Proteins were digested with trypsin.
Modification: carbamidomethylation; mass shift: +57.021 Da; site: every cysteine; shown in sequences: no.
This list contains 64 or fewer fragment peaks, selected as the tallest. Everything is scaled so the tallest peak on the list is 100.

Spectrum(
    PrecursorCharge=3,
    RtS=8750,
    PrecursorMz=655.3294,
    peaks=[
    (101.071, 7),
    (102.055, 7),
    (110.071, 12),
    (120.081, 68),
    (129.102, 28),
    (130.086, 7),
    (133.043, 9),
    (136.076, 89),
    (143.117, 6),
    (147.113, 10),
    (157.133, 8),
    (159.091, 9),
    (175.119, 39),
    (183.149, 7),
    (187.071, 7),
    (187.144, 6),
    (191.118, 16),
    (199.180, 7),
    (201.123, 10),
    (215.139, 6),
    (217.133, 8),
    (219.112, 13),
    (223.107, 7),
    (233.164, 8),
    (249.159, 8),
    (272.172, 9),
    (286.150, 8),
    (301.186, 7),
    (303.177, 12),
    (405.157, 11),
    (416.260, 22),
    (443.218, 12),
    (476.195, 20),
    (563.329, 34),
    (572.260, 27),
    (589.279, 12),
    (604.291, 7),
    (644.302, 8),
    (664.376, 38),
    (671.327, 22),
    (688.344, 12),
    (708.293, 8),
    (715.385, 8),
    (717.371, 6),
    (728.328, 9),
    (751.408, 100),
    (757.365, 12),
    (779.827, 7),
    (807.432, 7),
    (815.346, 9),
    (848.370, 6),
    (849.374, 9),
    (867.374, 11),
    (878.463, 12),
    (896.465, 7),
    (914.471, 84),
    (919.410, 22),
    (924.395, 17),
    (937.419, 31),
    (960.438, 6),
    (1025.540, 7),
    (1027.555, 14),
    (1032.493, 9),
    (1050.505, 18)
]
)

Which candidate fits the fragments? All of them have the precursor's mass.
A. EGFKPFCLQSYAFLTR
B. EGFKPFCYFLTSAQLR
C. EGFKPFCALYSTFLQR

C

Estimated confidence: near certain
Peak labels: 175.119 [y1], 303.177 [y2], 416.260 [y3], 563.329 [y4], 664.376 [y5], 751.408 [y6], 914.471 [y7], 1027.555 [y8], 187.071 [b2], 937.419 [b8], 1050.505 [b9], 286.150 [y2-NH3], 896.465 [y7-H2O], 223.107 [b4-NH3++], 688.344 [b6-H2O], 848.370 [b7-H2O], 919.410 [b8-H2O], 1032.493 [b9-H2O], 102.055 [a1], 405.157 [int PFC], 476.195 [int PFCA], 589.279 [int PFCAL], 101.071 [Imm-Q], 120.081 [Imm-F], 133.043 [Imm-C(cam)], 136.076 [Imm-Y]